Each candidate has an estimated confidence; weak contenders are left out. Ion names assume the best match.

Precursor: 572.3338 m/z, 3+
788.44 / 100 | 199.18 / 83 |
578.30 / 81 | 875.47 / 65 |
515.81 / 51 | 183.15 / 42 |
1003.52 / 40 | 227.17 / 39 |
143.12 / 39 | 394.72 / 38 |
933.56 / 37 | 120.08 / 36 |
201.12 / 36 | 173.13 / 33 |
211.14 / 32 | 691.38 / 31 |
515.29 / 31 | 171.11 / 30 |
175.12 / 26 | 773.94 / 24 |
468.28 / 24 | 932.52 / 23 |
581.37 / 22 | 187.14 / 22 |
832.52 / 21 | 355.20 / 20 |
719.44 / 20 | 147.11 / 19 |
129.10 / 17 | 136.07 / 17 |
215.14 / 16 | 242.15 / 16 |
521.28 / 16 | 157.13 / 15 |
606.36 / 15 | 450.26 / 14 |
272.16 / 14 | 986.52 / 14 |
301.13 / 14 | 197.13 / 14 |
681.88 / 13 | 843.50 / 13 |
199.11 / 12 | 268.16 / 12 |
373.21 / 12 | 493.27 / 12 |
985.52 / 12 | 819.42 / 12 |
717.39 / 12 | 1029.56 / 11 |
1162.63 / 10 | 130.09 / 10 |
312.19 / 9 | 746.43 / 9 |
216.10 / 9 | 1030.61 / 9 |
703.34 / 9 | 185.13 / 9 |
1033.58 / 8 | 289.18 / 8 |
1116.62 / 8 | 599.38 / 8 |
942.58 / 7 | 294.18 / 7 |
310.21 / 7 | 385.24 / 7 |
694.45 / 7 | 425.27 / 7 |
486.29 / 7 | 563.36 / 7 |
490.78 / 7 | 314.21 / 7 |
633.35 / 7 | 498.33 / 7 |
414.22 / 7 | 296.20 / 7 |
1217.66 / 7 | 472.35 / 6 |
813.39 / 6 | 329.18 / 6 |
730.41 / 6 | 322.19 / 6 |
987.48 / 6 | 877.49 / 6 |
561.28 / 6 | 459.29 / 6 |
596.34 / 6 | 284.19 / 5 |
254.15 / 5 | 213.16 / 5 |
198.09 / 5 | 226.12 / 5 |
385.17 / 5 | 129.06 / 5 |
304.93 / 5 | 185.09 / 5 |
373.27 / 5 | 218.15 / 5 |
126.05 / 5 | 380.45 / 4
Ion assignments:
120.08,Imm-F
175.12,y1
199.18,a2
227.17,b2
242.15,LGA internal
254.15,SLA-H2O internal
268.16,PLG internal
272.16,SLA internal
296.20,b3-H2O
314.21,b3
322.19,y2
329.18,IQS internal
355.20,SPLG internal
373.21,SLAT internal
385.24,ISLA internal
394.72,y7++
493.27,y9-H2O++
498.33,b5
521.28,y4
578.30,y5
599.38,b6
691.38,y6
788.44,y7
875.47,y8
985.52,y9-H2O
986.52,y9-H2O 13C
1003.52,y9
1217.66,y11
Peptide call: IISLATIQSPLGAQFR
Confidence in the match: very strong, 99%
Calculated monoisotopic mass: 1713.9778 Da
Error: +1.1 ppm
Share of listed intensity explained: 43%
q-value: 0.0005
Looks chimeric with: LPTLLFAVAAK, 2+, precursor 572.36. Ions: y1 147.11, b2 211.14, y2 218.15, y3 289.18, b3 312.19, b4 425.27, y5 459.29, y6 606.36, y7 719.44, y8 832.52

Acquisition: For digestion, trypsin was used. Spectra were recorded on Orbitrap Exploris 480 using HCD fragmentation.